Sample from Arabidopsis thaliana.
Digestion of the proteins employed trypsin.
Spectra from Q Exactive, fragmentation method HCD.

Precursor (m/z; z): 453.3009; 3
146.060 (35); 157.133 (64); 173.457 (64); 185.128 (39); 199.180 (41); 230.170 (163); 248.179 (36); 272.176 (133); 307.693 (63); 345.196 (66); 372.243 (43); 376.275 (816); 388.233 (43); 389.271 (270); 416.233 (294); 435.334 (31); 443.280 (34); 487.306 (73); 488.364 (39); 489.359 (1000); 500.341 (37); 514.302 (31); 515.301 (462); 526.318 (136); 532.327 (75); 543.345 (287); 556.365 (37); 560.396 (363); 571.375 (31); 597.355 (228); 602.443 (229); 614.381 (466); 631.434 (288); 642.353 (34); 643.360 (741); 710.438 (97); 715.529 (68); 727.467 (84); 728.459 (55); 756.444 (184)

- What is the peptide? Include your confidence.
  [TMT6plex]-DAVQIIIK[TMT6plex] (fairly high)

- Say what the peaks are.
  tag ion = 230.170, b1 = 345.196, y1 = 376.275, b2 = 416.233, a3 = 487.306, y2 = 489.359, b3 = 515.301, y3 = 602.443, b4 = 643.360, y4 = 715.529, b5 = 756.444